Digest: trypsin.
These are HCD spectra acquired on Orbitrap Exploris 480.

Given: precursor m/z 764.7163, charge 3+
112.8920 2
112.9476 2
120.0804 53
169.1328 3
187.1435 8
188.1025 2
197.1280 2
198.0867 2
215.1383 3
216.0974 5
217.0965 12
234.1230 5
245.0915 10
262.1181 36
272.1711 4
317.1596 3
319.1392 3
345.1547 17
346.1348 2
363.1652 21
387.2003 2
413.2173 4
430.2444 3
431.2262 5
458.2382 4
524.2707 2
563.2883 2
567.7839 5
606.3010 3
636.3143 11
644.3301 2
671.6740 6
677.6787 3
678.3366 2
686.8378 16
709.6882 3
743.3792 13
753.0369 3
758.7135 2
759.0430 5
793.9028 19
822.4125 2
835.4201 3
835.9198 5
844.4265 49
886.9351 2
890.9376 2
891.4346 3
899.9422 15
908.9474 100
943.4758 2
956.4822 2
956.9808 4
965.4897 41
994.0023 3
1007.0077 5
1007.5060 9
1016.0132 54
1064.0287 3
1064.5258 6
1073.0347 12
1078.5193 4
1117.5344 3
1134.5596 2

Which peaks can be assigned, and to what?
120.08 -> F immonium, 187.14 -> internal-TI-CO, 188.10 -> internal-NT-CO, 197.13 -> internal-TI-H2O, 198.09 -> internal-NT-H2O, 215.14 -> internal-TI, 216.10 -> internal-NT, 234.12 -> a2+, 245.09 -> b2-NH3+, 262.12 -> b2+, 272.17 -> y2+, 345.15 -> b3-H2O+, 346.13 -> b3-NH3+, 363.17 -> b3+, 458.24 -> b4-H2O+, 524.27 -> y10++, 567.78 -> y11++, 636.31 -> y12++, 677.68 -> y19+++, 686.84 -> y13++, 743.38 -> y14++, 758.71 -> p-H2O+++, 759.04 -> p-NH3+++, 793.90 -> y15++, 835.42 -> y16-H2O++, 835.92 -> y16-NH3++, 844.43 -> y16++, 899.94 -> y17-H2O++, 908.95 -> y17++, 943.48 -> y9-NH3+, 956.48 -> y18-H2O++, 956.98 -> y18-NH3++, 965.49 -> y18++, 1007.01 -> y19-H2O++, 1007.51 -> y19-NH3++, 1016.01 -> y19++, 1064.03 -> y20-H2O++, 1064.53 -> y20-NH3++, 1073.03 -> y20++, 1117.53 -> y11-NH3+, 1134.56 -> y11+

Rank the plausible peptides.
FNTIETTLTHSSGPASYGRPR
Conf.: confident, 99%